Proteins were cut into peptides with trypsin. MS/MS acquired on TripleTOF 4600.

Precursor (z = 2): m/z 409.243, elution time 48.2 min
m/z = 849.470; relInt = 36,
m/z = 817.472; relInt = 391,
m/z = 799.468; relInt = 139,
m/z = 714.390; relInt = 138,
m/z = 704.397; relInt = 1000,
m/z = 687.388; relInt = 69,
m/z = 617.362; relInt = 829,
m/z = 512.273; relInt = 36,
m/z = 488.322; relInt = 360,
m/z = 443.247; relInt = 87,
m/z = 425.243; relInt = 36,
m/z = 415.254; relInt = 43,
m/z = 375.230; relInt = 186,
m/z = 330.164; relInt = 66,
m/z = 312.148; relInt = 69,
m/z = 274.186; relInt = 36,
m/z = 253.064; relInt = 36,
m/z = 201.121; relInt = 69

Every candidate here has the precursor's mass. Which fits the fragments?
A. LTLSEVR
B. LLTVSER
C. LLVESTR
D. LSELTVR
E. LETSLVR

LSELTVR (D).

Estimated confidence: 0.99
Fragment ions: 201.121 b2+ | 274.186 y2+ | 312.148 b3-H2O+ | 330.164 b3+ | 375.230 y3+ | 415.254 a4+ | 425.243 b4-H2O+ | 443.247 b4+ | 488.322 y4+ | 617.362 y5+ | 704.397 y6+ | 817.472 prec+